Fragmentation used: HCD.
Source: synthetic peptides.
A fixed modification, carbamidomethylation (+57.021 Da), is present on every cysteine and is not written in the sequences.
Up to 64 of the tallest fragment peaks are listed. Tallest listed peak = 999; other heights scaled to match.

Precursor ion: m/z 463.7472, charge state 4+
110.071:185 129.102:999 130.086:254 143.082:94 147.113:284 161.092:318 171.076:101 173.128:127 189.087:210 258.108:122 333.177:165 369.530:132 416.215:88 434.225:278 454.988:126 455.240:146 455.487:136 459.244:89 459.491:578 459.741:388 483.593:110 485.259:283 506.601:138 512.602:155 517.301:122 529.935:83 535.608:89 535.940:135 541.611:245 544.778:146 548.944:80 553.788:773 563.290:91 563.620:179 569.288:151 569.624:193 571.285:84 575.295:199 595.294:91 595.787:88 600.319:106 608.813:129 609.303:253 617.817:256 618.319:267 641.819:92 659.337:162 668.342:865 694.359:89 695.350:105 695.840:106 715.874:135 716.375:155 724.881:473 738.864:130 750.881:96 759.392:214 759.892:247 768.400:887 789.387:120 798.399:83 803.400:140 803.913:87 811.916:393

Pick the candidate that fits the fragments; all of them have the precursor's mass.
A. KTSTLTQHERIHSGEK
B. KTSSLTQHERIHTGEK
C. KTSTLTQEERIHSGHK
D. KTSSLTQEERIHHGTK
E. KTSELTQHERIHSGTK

B, namely KTSSLTQHERIHTGEK. A count of matched b and y ions gives 8 for A, 18 for B, 7 for C, 15 for D and 8 for E.

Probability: 99%
Identified fragments: 110.071 (imm(H)), 129.102 (y1-H2O), 130.086 (y1-NH3), 147.113 (y1), 161.092 (TS-CO internal), 171.076 (TS-H2O internal), 189.087 (TS internal), 333.177 (y3), 369.530 (y9(3+)), 416.215 (y4-H2O), 434.225 (y4), 459.244 (parent-H2O(4+)), 459.491 (parent-NH3(4+)), 459.741 (parent-NH3(4+) iso1), 483.593 (y12(3+)), 485.259 (y8(2+)), 512.602 (y13(3+)), 517.301 (b5), 541.611 (y14(3+)), 553.788 (y9(2+)), 569.288 (b15(3+)), 569.624 (b15(3+) iso1), 571.285 (y5), 575.295 (y15(3+)), 608.813 (y10-H2O(2+)), 609.303 (y10-NH3(2+)), 617.817 (y10(2+)), 618.319 (y10(2+) iso1), 659.337 (y11-H2O(2+)), 668.342 (y11(2+)), 715.874 (y12-H2O(2+)), 716.375 (y12-NH3(2+)), 724.881 (y12(2+)), 759.392 (y13-H2O(2+)), 759.892 (y13-NH3(2+)), 768.400 (y13(2+)), 803.400 (y14-NH3(2+)), 811.916 (y14(2+))